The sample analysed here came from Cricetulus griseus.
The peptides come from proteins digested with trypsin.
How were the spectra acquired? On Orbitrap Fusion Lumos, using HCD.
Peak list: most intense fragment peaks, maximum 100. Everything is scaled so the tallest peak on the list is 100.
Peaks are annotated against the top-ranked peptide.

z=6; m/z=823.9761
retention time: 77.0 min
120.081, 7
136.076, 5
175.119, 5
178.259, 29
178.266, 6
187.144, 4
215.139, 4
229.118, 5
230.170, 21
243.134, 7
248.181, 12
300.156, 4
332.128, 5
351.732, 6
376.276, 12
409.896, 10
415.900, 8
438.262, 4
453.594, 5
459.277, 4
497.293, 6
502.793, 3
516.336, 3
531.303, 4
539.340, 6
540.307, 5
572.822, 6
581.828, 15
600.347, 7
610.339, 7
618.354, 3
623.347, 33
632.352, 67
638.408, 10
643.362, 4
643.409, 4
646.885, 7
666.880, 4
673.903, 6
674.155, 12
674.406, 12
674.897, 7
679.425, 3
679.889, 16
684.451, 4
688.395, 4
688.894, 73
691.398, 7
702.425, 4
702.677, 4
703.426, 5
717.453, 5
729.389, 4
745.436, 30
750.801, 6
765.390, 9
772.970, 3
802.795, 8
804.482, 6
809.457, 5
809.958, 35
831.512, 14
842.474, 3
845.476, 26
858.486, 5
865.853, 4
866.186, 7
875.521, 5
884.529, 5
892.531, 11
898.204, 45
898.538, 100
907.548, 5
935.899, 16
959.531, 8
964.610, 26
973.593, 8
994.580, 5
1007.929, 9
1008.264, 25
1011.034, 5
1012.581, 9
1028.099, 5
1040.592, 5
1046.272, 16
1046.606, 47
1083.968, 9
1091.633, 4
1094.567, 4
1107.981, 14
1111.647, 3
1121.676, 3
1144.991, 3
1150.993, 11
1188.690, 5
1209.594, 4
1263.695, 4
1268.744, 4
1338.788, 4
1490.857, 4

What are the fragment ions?
376.276 is y1, 539.340 is y2, 638.408 is y3, 994.580 is y6, 1091.633 is y7, 964.610 is y12 2+, 643.409 is y12 3+, 865.853 is y18 3+, 898.204 is y19 3+, 935.899 is y20 3+, 973.593 is y21 3+, 1007.929 is y22 3+, 1046.272 is y23 3+, 1083.968 is y24 3+, 351.732 is b2 2+, 459.277 is b5 2+, 502.793 is b6 2+, 531.303 is b7 2+, 581.828 is b8 2+, 1263.695 is b9, 632.352 is b9 2+, 688.894 is b10 2+, 745.436 is b11 2+, 809.958 is b12 2+, 845.476 is b13 2+, 959.531 is b15 2+, 1011.034 is b16 2+, 684.451 is b2-H2O, 572.822 is b8-H2O 2+, 623.347 is b9-H2O 2+, 679.889 is b10-H2O 2+, 187.144 is int TL-CO, 215.139 is int TL, 229.118 is int LD, 243.134 is int LE, 300.156 is int ALD, 332.128 is int LDC, 136.076 is Imm-Y, 230.170 is tag ion, 866.186 is y18 3+ M+1, 898.538 is y19 3+ M+1, 1008.264 is y22 3+ M+1, 1046.606 is y23 3+ M+1

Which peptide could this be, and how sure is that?
[+229.1629]-K[+229.1629]DGSASGTTLLEALDCILPPTRPTDK[+229.1629]PLRLPLQDVYK[+229.1629], probability 99%

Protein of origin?
Elongation factor 1-alpha 1 (EEF1A1, P62629), residues 219 to 255 (other genes whose proteins hold it: 3).